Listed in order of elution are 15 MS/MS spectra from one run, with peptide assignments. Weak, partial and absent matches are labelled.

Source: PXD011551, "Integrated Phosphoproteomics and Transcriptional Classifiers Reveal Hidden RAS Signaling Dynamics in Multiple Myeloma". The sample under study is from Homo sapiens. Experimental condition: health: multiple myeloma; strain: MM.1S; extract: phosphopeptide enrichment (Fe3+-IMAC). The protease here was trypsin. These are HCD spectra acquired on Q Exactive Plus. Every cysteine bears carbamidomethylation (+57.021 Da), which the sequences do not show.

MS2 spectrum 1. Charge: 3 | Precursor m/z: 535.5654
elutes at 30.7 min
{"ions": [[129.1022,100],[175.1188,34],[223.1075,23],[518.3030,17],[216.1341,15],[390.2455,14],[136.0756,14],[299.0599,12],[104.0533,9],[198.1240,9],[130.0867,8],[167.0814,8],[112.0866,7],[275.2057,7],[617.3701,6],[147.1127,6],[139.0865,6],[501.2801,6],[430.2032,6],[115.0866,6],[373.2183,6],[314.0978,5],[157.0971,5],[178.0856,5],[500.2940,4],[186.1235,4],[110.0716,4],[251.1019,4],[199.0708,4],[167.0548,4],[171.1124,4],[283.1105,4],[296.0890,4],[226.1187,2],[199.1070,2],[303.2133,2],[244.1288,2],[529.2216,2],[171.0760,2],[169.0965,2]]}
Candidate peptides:
#1 SKS(ph)EDMDNVQSKR selected as M+1 (0.70)
#2 S(ph)KSEDMDNVQSKR selected as M+1 (0.25)
Localization is not certain.
Fragment annotation, taking the likeliest candidate: 104.0533 imm. M; 112.0866 imm. R-NH3; 175.1188 y1; 198.1240 b2-H2O; 199.1070 b2-NH3; 216.1341 b2; 303.2133 y2; 373.2183 y3-NH3; 390.2455 y3; 500.2940 y4-H2O; 501.2801 y4-NH3; 518.3030 y4; 529.2216 p-H2O^3; 617.3701 y5

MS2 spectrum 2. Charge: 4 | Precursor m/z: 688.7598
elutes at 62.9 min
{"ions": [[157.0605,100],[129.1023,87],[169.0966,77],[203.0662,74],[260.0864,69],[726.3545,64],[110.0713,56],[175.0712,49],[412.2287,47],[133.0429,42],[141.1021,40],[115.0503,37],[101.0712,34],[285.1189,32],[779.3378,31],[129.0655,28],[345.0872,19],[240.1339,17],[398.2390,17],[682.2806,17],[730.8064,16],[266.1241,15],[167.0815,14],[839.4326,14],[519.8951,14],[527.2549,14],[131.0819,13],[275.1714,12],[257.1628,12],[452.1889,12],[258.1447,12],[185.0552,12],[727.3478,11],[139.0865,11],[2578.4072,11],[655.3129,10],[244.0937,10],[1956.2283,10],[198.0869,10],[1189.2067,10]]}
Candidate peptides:
#1 SDGACDS(ph)PSSDKENS(ph)SQIAQDHQK selected as M+1 (0.20)
#2 SDGACDS(ph)PSSDKENSS(ph)QIAQDHQK selected as M+1 (0.15)
#3 SDGACDS(ph)PS(ph)SDKENSSQIAQDHQK selected as M+1 (0.15)
#4 SDGACDS(ph)PSS(ph)DKENSSQIAQDHQK selected as M+1 (0.10)
#5 none of these (0.40)
Localization is not certain.
Fragment annotation, taking the likeliest candidate: 101.0712 imm. Q; 110.0713 imm. H; 129.1023 y1-H2O; 133.0429 imm. C(cam); 175.0712 a2; 185.0552 b2-H2O; 203.0662 b2; 244.0937 internal DGA; 258.1447 y2-NH3; 260.0864 b3; 275.1714 y2; 412.2287 y3; 452.1889 internal AQDH; 527.2549 y4; 655.3129 y5; 726.3545 y6; 839.4326 y7

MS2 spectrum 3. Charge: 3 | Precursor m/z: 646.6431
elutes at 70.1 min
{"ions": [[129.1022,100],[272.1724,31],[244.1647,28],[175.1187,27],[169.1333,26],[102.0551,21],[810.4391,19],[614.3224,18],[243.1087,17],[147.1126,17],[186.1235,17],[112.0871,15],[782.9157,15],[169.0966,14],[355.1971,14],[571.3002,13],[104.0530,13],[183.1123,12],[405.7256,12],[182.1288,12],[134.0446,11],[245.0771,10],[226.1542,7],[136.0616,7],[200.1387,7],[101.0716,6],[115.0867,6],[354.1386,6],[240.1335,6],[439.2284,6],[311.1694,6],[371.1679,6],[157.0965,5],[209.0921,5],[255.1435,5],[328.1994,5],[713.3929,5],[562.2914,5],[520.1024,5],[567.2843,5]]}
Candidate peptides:
#1 KGSLKN(deam)GS(ph)MGSPVNQQPK (0.85)
#2 none of these (0.15)
Fragment annotation: 101.0716 imm. Q; 104.0530 imm. M; 129.1022 y1-H2O; 147.1126 y1; 169.0966 b2-NH3; 186.1235 b2; 226.1542 y2-H2O; 244.1647 y2; 255.1435 b3-H2O; 311.1694 internal PVN; 355.1971 y3-NH3; 371.1679 internal NQQ; 405.7256 y7^2; 439.2284 internal PVNQ; 567.2843 internal PVNQQ; 614.3224 y5; 713.3929 y6; 810.4391 y7

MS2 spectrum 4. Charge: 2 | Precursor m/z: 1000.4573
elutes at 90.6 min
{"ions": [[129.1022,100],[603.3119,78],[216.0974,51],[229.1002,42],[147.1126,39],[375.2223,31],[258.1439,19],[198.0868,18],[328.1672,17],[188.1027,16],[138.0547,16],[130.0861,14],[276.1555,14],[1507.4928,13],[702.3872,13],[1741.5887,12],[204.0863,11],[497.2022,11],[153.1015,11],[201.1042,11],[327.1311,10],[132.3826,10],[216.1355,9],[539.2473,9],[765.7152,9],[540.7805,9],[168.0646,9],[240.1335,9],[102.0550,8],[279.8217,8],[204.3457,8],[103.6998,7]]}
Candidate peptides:
#1 NTETSKS(ph)PEKDVPMVEK selected as M+1 (0.75)
#2 NTETS(ph)KSPEKDVPMVEK selected as M+1 (0.10)
#3 none of these (0.15)
Localization is not certain.
Fragment annotation, taking the likeliest candidate: 102.0550 imm. E; 129.1022 y1-H2O; 130.0861 y1-NH3; 147.1126 y1; 188.1027 a2; 198.0868 b2-H2O; 201.1042 internal PM-CO; 216.0974 b2; 216.1355 internal SK; 229.1002 internal PM; 258.1439 y2-H2O; 276.1555 y2; 327.1311 b3-H2O; 328.1672 internal VPM; 375.2223 y3; 603.3119 y5; 702.3872 y6

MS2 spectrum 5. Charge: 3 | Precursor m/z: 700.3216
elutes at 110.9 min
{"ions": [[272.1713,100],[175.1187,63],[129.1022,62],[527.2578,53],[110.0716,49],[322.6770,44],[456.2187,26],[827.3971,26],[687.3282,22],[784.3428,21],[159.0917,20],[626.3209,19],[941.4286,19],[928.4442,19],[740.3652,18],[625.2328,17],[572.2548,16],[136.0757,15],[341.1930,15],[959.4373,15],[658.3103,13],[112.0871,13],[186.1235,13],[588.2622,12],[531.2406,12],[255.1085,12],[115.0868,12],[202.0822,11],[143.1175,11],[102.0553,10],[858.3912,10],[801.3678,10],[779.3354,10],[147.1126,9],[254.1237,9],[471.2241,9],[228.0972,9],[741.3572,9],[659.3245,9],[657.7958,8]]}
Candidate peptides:
#1 KGTEN(deam)GVNGTLT(ph)SNVADSPR selected as M+1 (0.25)
#2 KGTENGVNGTLTSNVADS(ph)PR selected as M+2 (0.10)
#3 none of these (0.65)
Fragment annotation, taking the likeliest candidate: 102.0553 imm. E; 112.0871 imm. R-NH3; 175.1187 y1; 186.1235 b2; 202.0822 internal SN; 272.1713 y2; 341.1930 y3-H2O; 456.2187 y4-H2O; 471.2241 b10-H2O^2; 527.2578 y5-H2O; 531.2406 b5; 588.2622 b6; 626.3209 y6-H2O; 687.3282 b7; 740.3652 y7-H2O; 741.3572 y7-NH3; 784.3428 b8-NH3; 801.3678 b8; 827.3971 y8-H2O; 858.3912 b9; 928.4442 y9-H3PO4; 941.4286 b10-H2O; 959.4373 b10

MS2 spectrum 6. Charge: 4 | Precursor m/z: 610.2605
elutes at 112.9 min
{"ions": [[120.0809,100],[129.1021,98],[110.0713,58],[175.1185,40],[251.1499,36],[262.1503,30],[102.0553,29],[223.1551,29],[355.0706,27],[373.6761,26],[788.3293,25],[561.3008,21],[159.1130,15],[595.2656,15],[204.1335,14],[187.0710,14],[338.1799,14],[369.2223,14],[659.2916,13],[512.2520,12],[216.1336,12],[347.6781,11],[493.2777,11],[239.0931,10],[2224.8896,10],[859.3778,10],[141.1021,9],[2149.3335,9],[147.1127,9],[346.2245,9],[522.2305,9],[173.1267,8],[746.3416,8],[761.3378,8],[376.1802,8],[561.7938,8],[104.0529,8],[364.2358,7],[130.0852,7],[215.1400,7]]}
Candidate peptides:
#1 HILEDS(ph)CAELGESKEHMESR selected as M+1 (0.90)
Fragment annotation: 102.0553 imm. E; 104.0529 imm. M; 110.0713 imm. H; 175.1185 y1; 223.1551 a2; 251.1499 b2; 262.1503 y2; 346.2245 b3-H2O; 364.2358 b3; 493.2777 b4; 522.2305 y4; 595.2656 y10^2; 659.2916 y5; 788.3293 y6

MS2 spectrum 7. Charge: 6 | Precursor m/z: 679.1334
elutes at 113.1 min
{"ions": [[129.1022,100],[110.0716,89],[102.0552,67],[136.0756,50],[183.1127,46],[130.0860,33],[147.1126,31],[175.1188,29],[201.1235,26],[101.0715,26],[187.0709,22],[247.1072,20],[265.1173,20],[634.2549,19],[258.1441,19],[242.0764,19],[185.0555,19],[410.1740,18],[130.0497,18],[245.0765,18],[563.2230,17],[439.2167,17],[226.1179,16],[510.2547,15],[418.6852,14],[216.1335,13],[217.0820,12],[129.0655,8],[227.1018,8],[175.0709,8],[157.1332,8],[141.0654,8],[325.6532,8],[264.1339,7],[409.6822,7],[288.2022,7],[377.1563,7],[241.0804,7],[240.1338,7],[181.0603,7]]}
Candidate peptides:
#1 QQHEGAQGALDSGEPPQCRS(ph)PEGEQEDRPGLHAYEK selected as M+2 (0.45)
#2 QQHEGAQGALDS(ph)GEPPQCRSPEGEQEDRPGLHAYEK selected as M+2 (0.15)
#3 none of these (0.40)
Localization is not certain.
Fragment annotation, taking the likeliest candidate: 101.0715 a1; 102.0552 imm. E; 110.0716 imm. H; 129.0655 internal GA; 129.1022 y1-H2O; 130.0860 y1-NH3; 136.0756 imm. Y; 147.1126 y1; 187.0709 internal EG; 217.0820 internal ED-CO; 226.1179 internal PQ; 227.1018 internal EP; 245.0765 internal ED; 258.1441 y2-H2O; 377.1563 b3-NH3; 409.6822 b8-H2O^2; 410.1740 b8-NH3^2; 418.6852 b8^2; 439.2167 y3; 510.2547 y4; 563.2230 b5-NH3; 634.2549 b6-NH3

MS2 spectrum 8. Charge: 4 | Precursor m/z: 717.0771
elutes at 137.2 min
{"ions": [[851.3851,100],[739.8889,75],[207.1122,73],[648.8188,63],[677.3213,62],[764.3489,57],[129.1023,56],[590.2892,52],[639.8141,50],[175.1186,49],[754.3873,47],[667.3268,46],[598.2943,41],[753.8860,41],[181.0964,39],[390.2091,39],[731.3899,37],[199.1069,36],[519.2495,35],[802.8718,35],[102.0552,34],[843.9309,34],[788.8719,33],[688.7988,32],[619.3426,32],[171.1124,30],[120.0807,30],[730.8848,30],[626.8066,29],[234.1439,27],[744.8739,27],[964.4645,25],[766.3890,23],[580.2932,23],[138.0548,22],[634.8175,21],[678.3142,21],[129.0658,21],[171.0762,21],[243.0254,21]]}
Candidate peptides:
#1 LREQGTESRSS(ph)T(ph)PLPTISSSAENTR selected as M+1 (0.15)
#2 LREQGTES(ph)RSST(ph)PLPTISSSAENTR selected as M+1 (0.15)
#3 LREQGTESRS(ph)ST(ph)PLPTISSSAENTR selected as M+1 (0.10)
#4 LREQGT(ph)ESRSST(ph)PLPTISSSAENTR selected as M+1 (0.10)
#5 none of these (0.50)
Localization is not certain.
Fragment annotation, taking the likeliest candidate: 102.0552 imm. E; 175.1186 y1; 390.2091 y3; 519.2495 y4; 590.2892 y5; 677.3213 y6; 764.3489 y7; 802.8718 b14-H3PO4^2; 851.3851 y8; 964.4645 y9

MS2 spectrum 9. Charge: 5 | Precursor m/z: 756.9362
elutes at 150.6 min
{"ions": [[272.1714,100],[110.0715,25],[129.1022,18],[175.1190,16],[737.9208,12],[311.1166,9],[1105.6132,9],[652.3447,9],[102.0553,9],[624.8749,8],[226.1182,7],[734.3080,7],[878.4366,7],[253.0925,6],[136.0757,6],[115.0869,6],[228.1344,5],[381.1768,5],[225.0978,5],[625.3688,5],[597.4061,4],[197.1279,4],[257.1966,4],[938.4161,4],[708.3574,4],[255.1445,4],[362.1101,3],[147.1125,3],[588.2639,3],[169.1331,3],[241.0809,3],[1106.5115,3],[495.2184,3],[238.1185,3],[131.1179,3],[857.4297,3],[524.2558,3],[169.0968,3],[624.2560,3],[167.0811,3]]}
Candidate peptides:
#1 KKVQIPVSRPDPEPVS(ph)DNEEDS(ph)YDEEIHDPR selected as M+1 (0.25)
#2 KKVQIPVSRPDPEPVS(ph)DNEEDSY(ph)DEEIHDPR selected as M+1 (0.15)
#3 KKVQIPVSRPDPEPVSDNEEDS(ph)Y(ph)DEEIHDPR selected as M+1 (0.15)
#4 none of these (0.45)
Localization is not certain.
Fragment annotation, taking the likeliest candidate: 102.0553 imm. E; 110.0715 imm. H; 129.1022 b2^2; 136.0757 imm. Y; 169.1331 internal PV-CO; 175.1190 y1; 197.1279 internal PV; 225.0978 internal HD-CO; 228.1344 internal VQ; 253.0925 internal HD; 255.1445 y2-NH3; 257.1966 b2; 272.1714 y2; 495.2184 internal EIHD; 524.2558 y4; 597.4061 b5; 624.8749 b11^2; 652.3447 internal PVSRPD; 737.9208 b13^2

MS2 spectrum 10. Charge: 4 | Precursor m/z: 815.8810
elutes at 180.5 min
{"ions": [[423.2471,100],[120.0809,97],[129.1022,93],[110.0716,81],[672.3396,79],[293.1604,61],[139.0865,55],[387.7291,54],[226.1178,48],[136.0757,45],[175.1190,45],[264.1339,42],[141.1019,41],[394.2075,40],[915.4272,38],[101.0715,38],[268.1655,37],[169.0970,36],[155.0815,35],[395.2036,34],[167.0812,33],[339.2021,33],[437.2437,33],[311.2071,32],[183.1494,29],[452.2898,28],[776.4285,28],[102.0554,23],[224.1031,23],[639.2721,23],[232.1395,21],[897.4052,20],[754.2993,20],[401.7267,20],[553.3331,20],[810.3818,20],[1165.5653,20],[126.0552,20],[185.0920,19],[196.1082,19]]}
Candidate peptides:
#1 APGLITPGS(ph)PPPAQQNQYVHISSS(ph)PQNTGR selected as M+1 (0.40)
#2 APGLITPGS(ph)PPPAQQNQYVHISS(ph)SPQNTGR selected as M+1 (0.20)
#3 APGLITPGS(ph)PPPAQQNQYVHIS(ph)SSPQNTGR selected as M+1 (0.15)
#4 APGLITPGSPPPAQQNQY(ph)VHISSS(ph)PQNTGR selected as M+1 (0.05)
#5 none of these (0.20)
Localization is not certain.
Fragment annotation, taking the likeliest candidate: 101.0715 imm. Q; 110.0716 imm. H; 136.0757 imm. Y; 141.1019 a2; 169.0970 b2; 175.1190 y1; 226.1178 b3; 232.1395 y2; 268.1655 internal PGL; 311.2071 a4; 339.2021 b4; 394.2075 internal PPAQ; 452.2898 b5; 553.3331 b6; 672.3396 y6; 776.4285 b9-H3PO4; 915.4272 y9-H3PO4; 1165.5653 b12

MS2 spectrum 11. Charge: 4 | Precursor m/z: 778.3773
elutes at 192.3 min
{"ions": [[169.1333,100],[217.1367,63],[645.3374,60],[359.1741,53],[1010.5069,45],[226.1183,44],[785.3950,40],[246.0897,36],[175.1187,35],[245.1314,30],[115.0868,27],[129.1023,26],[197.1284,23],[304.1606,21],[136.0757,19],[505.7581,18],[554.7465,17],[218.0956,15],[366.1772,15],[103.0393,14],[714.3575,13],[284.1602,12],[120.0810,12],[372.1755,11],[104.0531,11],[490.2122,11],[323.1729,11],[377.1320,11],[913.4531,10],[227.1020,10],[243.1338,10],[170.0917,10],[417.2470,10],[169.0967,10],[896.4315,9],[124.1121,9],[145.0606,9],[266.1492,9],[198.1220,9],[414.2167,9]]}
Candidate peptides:
#1 IMNMIEEIKTPASTPVSGTPQAS(ph)PMIER selected as M+2 (0.90)
Fragment annotation: 104.0531 imm. M; 145.0606 internal SG; 169.0967 internal PA; 169.1333 internal PV-CO; 175.1187 y1; 197.1284 internal PV; 198.1220 internal PQ-CO; 217.1367 a2; 218.0956 internal MN-CO; 226.1183 internal PQ; 243.1338 internal IE; 245.1314 b2; 246.0897 internal MN; 266.1492 internal PVS-H2O; 284.1602 internal PVS; 304.1606 y2; 323.1729 y5^2; 359.1741 b3; 372.1755 internal IEE; 377.1320 internal MNM; 417.2470 y3; 490.2122 b4; 505.7581 y9-H3PO4^2; 554.7465 y9^2; 645.3374 y5; 714.3575 y6-H3PO4; 785.3950 y7-H3PO4; 913.4531 y8-H3PO4; 1010.5069 y9-H3PO4

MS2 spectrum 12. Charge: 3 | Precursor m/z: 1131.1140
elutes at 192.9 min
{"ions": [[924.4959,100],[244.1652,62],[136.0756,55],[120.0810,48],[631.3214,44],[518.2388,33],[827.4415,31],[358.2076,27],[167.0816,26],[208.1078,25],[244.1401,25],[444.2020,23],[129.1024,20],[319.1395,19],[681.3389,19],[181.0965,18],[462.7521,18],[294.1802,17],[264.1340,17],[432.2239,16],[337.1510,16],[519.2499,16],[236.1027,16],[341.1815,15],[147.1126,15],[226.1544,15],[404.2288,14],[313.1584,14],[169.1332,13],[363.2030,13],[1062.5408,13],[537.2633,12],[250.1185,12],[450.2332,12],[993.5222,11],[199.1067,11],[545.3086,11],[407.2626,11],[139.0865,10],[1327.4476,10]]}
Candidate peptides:
#1 RSS(ph)MSSCGSSGYFS(ph)SSPTLSSS(ph)PPVLCNPK (0.20)
#2 RSS(ph)MSSCGSSGYFSSSPTLSS(ph)S(ph)PPVLCNPK (0.20)
#3 RSS(ph)MSSCGSSGYFSSS(ph)PTLSS(ph)SPPVLCNPK (0.15)
#4 RSS(ph)MSSCGSSGYFS(ph)SSPTLS(ph)SSPPVLCNPK (0.05)
#5 none of these (0.40)
Localization is not certain.
Fragment annotation, taking the likeliest candidate: 120.0810 imm. F; 129.1024 y1-H2O; 136.0756 imm. Y; 147.1126 y1; 181.0965 internal PT-H2O; 199.1067 internal PT; 226.1544 y2-H2O; 244.1401 b2; 244.1652 y2; 294.1802 internal PPV; 313.1584 b3-H3PO4; 341.1815 y3-NH3; 358.2076 y3; 407.2626 internal PPVL; 444.2020 b4-H3PO4; 462.7521 y8^2; 518.2388 y4; 631.3214 y5; 681.3389 internal PPVLCN; 827.4415 y7; 924.4959 y8; 993.5222 y9-H3PO4; 1327.4476 b12

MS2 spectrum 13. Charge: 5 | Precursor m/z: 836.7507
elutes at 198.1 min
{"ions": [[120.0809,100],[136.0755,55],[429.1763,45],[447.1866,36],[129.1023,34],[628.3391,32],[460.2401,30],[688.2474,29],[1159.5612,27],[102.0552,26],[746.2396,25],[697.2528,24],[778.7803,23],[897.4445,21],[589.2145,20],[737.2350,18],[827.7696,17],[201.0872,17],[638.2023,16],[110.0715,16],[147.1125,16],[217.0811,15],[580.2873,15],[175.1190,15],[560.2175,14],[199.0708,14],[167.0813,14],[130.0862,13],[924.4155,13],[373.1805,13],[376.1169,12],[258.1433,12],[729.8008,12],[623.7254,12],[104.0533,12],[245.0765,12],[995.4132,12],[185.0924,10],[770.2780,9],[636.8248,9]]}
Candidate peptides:
#1 RTDS(ph)THSS(ph)NESEYIFSSEIAEMEDIPSRTEEPSEK selected as M+2 (0.20)
#2 RTDS(ph)THS(ph)SNESEYIFSSEIAEMEDIPSRTEEPSEK selected as M+2 (0.20)
#3 RTDSTHS(ph)S(ph)NESEYIFSSEIAEMEDIPSRTEEPSEK selected as M+2 (0.15)
#4 RTDS(ph)T(ph)HSSNESEYIFSSEIAEMEDIPSRTEEPSEK selected as M+2 (0.10)
#5 none of these (0.35)
Localization is not certain.
Fragment annotation, taking the likeliest candidate: 102.0552 imm. E; 104.0533 imm. M; 110.0715 imm. H; 120.0809 imm. F; 129.1023 y1-H2O; 130.0862 y1-NH3; 136.0755 imm. Y; 147.1125 y1; 167.0813 internal PS-H2O; 185.0924 internal PS; 199.0708 internal TD-H2O; 201.0872 internal AE; 217.0811 internal TD; 245.0765 internal ED; 258.1433 y2-H2O; 373.1805 b3; 376.1169 internal MED; 460.2401 y4; 580.2873 y10^2; 589.2145 b10-H3PO4^2; 636.8248 y11^2; 638.2023 b10^2; 697.2528 b12-H3PO4^2; 737.2350 b12-H2O^2; 746.2396 b12^2; 778.7803 b13-H3PO4^2; 827.7696 b13^2; 924.4155 y16^2; 1159.5612 y10

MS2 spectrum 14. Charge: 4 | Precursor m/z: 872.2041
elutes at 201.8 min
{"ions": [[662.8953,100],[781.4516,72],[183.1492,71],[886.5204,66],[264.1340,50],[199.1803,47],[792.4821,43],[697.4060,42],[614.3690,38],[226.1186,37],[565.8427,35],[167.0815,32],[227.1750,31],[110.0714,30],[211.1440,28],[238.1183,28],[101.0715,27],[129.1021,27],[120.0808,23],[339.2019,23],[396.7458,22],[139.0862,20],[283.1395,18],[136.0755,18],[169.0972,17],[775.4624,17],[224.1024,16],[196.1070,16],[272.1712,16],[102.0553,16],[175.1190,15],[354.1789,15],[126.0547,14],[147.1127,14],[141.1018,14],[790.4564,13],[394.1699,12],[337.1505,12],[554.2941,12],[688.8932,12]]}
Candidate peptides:
#1 ILEGPQQSLSGS(ph)PLQPIPAS(ph)PPPQIPPGLRPR selected as M+1 (0.50)
#2 ILEGPQQS(ph)LSGSPLQPIPAS(ph)PPPQIPPGLRPR selected as M+1 (0.20)
#3 ILEGPQQSLS(ph)GSPLQPIPAS(ph)PPPQIPPGLRPR selected as M+1 (0.15)
Localization is not certain.
Fragment annotation, taking the likeliest candidate: 101.0715 imm. Q; 102.0553 imm. E; 141.1018 internal PA-CO; 169.0972 internal PA; 175.1190 y1; 183.1492 internal PL-CO; 199.1803 a2; 211.1440 internal PL; 226.1186 internal PQ; 227.1750 b2; 272.1712 y2; 283.1395 internal GPQ; 339.2019 internal PLQ; 354.1789 internal PQQ; 396.7458 y7^2; 554.2941 internal PQQSL; 565.8427 y10^2; 614.3690 y11^2; 662.8953 y12^2; 697.4060 y13-H3PO4^2; 775.4624 y7-NH3; 781.4516 y15-H3PO4^2; 792.4821 y7; 886.5204 y17-H3PO4^2

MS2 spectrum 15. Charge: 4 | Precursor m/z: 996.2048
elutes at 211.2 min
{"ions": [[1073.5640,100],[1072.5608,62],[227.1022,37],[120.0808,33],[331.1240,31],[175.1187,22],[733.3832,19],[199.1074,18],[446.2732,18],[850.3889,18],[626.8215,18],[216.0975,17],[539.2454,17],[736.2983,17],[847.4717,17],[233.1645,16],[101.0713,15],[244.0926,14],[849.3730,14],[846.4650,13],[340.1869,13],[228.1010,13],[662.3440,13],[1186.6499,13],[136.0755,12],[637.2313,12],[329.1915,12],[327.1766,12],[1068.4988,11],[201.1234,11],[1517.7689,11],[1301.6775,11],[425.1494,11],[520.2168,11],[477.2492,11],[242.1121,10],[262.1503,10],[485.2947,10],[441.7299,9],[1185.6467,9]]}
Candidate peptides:
#1 IFQGYS(ph)FVAPS(ph)ILFDHNNAVMTDGLEAPGAGDRPGR selected as M+2 (0.20)
#2 IFQGYS(ph)FVAPSILFDHNNAVMT(ph)DGLEAPGAGDRPGR selected as M+2 (0.10)
#3 IFQGY(ph)S(ph)FVAPSILFDHNNAVMTDGLEAPGAGDRPGR selected as M+2 (0.10)
#4 IFQGY(ph)SFVAPS(ph)ILFDHNNAVMTDGLEAPGAGDRPGR selected as M+2 (0.05)
#5 none of these (0.55)
Localization is not certain.
Fragment annotation, taking the likeliest candidate: 101.0713 imm. Q; 120.0808 imm. F; 136.0755 imm. Y; 175.1187 y1; 233.1645 a2; 329.1915 y3; 441.7299 y9^2; 477.2492 y10^2; 485.2947 y4; 626.8215 y13^2